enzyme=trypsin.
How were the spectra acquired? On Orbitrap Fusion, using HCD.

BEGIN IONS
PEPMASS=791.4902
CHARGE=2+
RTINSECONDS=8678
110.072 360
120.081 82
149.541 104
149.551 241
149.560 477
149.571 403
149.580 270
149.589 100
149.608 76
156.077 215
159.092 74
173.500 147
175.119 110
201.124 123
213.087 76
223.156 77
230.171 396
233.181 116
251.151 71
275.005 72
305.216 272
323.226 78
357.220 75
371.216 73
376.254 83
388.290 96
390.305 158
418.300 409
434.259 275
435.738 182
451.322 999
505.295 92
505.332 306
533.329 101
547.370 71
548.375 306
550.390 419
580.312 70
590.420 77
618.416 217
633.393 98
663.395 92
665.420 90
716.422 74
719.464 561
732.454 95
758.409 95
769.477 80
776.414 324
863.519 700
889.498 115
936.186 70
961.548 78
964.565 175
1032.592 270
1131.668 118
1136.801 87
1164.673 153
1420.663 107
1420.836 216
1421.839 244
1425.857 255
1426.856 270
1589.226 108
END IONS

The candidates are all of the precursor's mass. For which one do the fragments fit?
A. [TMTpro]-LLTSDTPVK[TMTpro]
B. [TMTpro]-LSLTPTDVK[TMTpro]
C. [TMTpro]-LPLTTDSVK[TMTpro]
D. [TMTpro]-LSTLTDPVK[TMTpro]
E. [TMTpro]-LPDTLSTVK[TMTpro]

Candidate B. b and y ions that find a matching peak: 8 for A, 12 for B, 6 for C, 9 for D and 6 for E.

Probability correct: 99%
Peak identities: 305.216 = intact tag, 390.305 = a1, 418.300 = b1, 451.322 = y1, 505.332 = b2, 550.390 = y2, 590.420 = a3, 618.416 = b3, 665.420 = y3, 719.464 = b4, 863.519 = y5, 964.565 = y6, 1032.592 = b7, 1131.668 = b8, 1164.673 = y8